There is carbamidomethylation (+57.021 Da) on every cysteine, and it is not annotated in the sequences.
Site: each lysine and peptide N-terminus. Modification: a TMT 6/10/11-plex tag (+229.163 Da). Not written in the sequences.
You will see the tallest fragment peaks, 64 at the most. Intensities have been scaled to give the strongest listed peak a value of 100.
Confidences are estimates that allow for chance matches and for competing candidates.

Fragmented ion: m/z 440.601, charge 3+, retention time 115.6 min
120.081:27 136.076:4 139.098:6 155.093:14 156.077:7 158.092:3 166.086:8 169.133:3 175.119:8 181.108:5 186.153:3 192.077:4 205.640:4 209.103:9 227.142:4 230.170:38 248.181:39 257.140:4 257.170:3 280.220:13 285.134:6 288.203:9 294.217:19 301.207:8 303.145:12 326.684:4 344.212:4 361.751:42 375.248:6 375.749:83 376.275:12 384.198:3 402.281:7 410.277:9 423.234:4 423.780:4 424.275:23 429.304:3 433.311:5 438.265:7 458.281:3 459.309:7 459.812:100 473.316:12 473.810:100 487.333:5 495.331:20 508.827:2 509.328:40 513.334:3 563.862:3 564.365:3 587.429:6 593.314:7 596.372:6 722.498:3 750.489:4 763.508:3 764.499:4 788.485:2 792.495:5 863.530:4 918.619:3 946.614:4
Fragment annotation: {"166.086": "y1 +F", "303.145": "y2 +H", "587.429": "b1 +K", "294.217": "b1²⁺", "750.489": "b2 +Y", "375.749": "b2²⁺", "424.275": "b3²⁺ +P", "946.614": "b4 +V", "473.810": "b4²⁺", "509.328": "b5²⁺ +A", "285.134": "y2-H2O", "722.498": "a2", "918.619": "a4", "181.108": "int(AH-CO)", "209.103": "int(AH)", "120.081": "Imm-F", "136.076": "Imm-Y", "230.170": "intact tag"}
Peptide: KYPVAHF (95%)
Molecular formula: C59[13C]8H100N12[15N]2O13; Matched intensity: 48%; Bond coverage: 6 of 6; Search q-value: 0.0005; Protein: Plasma protease C1 inhibitor (SERPING1, P05155); Position in protein: 329-335; Neutral mass: 1318.781 Da; Peptide ends: one end was not made by the enzyme; Stretches of unproven order: none

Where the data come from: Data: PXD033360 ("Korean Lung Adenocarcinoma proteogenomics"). In terms of species, the sample is from Homo sapiens. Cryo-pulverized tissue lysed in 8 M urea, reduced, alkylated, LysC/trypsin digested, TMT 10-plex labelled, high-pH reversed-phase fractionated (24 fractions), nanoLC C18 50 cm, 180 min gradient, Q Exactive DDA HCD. The enzyme used for digestion was trypsin. The instrument in this experiment was Q Exactive; ions were fragmented by HCD.